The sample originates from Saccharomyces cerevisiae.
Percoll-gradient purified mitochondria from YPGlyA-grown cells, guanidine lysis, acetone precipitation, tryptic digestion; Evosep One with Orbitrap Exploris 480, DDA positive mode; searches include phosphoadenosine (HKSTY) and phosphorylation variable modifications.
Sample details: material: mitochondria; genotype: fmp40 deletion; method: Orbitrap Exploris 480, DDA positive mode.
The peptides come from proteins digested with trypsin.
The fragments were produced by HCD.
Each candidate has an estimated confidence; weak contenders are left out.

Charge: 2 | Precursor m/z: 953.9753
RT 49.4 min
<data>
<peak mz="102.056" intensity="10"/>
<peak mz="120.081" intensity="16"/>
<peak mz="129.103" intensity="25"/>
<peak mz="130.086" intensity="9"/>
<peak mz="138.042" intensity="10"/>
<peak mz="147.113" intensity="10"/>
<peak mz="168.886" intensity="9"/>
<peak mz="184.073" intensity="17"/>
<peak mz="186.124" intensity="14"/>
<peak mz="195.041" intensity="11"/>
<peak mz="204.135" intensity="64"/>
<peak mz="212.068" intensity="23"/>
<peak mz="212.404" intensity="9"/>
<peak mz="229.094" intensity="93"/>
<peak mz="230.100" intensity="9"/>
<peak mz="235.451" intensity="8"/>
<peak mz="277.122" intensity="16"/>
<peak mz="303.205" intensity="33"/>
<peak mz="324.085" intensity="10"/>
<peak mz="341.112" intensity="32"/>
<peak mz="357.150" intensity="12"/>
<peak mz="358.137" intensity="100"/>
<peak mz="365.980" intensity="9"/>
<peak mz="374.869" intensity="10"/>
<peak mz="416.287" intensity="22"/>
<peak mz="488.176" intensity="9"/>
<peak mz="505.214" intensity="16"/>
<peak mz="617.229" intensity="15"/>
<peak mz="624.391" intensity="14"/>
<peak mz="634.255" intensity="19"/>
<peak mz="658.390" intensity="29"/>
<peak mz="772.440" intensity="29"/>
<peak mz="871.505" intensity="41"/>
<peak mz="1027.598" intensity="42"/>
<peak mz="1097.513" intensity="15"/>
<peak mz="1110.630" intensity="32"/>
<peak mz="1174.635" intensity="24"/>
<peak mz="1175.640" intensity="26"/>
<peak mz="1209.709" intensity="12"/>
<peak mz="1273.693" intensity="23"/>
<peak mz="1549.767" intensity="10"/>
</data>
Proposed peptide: NNEFEVM[+15.9949]GVVNNQLVGK
Assignment confidence: almost certain
Modifications: oxidation on M7
Molecular formula: C81H131N23O28S
Calculated mass: 1905.9255 Da
Backbone bonds with an ion: 12 of 16
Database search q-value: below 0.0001
From protein: Altered inheritance of mitochondria protein 18, mitochondrial (AIM18, P38884)
Protein positions: 276-292
Precursor neutral mass: 1905.936 Da
Stretches of unproven order: F4-E5, G8-V9, N12-Q13
Fragment matches:
- b3, 358.137
- b2, 229.094
- y2, 204.135
- y10, 1027.598
- y8, 871.505
- y3, 303.205
- y11-CH4SO, 1110.630
- b3-NH3, 341.112
- y6, 658.390
- y7, 772.440
- y11 M+1, 1175.640
- y1-H2O, 129.103
- y11, 1174.635
- y12, 1273.693
- b2-NH3, 212.068
- y4, 416.287
- b5, 634.255
- int EF, 277.122
- F immonium, 120.081
- b5-NH3, 617.229
- y2-H2O, 186.124
- E immonium, 102.056
- y1, 147.113
- b4-NH3, 488.176
- b2 M+1, 230.100
- y1-NH3, 130.086